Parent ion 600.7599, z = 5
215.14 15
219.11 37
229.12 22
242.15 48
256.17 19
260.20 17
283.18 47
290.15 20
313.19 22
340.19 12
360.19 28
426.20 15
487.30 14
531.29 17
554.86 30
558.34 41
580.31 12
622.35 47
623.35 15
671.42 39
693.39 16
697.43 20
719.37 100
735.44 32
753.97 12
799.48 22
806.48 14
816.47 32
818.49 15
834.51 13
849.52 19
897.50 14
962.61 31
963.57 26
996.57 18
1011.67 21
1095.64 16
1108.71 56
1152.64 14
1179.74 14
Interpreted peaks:
- y(2) +IK, 260.20
- y(9), 1011.67
- y(10) +P, 1108.71
- y(10)(2+), 554.86
- y(11) +A, 1179.74
- y(13)(2+) +DV, 697.43
- y(14)(2+) +I, 753.97
- y(15)(2+) +E, 818.49
- b(3) +AAV, 242.15
- b(4) +A, 313.19
- b(6) +FA, 531.29
- b(12), 1152.64
- internal PGK, 283.18
- internal AFA, 290.15
- internal PLE, 340.19
Best candidate: AAVAFAPGKPLEIVEIDVAPPKKGEVLIK [90%]
Theoretical neutral mass: 2998.7471 Da
Precursor mass error: +5.3 ppm
Cleavages seen: 11 of 28
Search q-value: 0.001

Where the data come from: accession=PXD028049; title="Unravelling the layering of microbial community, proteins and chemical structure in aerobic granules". Sample details: organism: microbial community (aerobic granular sludge); extract: cation exchange resin layer extraction, protein. Enzymatic digestion was performed using trypsin. Measured on Q Exactive HF.